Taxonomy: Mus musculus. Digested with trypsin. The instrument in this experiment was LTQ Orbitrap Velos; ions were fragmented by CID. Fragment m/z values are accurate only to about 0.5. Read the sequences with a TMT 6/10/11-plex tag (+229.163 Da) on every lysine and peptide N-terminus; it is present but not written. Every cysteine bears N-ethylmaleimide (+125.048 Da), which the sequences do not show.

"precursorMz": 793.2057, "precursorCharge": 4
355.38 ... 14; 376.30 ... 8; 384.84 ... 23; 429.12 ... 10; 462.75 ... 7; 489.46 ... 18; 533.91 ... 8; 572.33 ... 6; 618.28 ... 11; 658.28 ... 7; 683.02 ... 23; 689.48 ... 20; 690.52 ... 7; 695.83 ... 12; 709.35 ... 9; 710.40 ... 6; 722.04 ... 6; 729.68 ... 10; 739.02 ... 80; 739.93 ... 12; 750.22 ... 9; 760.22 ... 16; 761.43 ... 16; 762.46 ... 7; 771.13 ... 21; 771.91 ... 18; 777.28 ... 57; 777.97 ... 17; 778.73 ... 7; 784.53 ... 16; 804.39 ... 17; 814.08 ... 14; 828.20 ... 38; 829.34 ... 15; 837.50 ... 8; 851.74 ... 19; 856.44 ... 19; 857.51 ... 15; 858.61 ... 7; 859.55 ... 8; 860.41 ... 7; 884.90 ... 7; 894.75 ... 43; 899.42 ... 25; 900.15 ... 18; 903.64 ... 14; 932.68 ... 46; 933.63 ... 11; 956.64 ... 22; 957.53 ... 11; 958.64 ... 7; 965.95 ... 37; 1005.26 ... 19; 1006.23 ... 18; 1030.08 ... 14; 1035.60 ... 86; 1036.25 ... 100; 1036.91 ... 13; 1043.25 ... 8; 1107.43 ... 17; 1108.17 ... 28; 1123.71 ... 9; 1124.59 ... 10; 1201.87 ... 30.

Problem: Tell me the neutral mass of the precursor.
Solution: Subtract 1.00728 from the m/z and multiply the result by 4: 3168.794 Da.

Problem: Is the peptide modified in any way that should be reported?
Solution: The answer is no.

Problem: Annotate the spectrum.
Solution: 376.30 [y1], 489.46 [y2], 618.28 [y3], 689.48 [y4], 859.55 [y6], 956.64 [y7], 903.64 [y12²⁺], 1123.71 [y16²⁺], 1201.87 [y18²⁺], 384.84 [b5²⁺], 462.75 [b7²⁺], 683.02 [b11²⁺], 658.28 [b14³⁺], 1043.25 [b15²⁺], 739.02 [b16³⁺], 804.39 [b18³⁺], 828.20 [b19³⁺], 851.74 [b20³⁺], 894.75 [b21³⁺ or y12-H2O²⁺], 690.52 [y4 M+1], 957.53 [y7 M+1]

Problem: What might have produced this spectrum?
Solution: LGRPDGVPMPDKYSLEPVAAELK, firm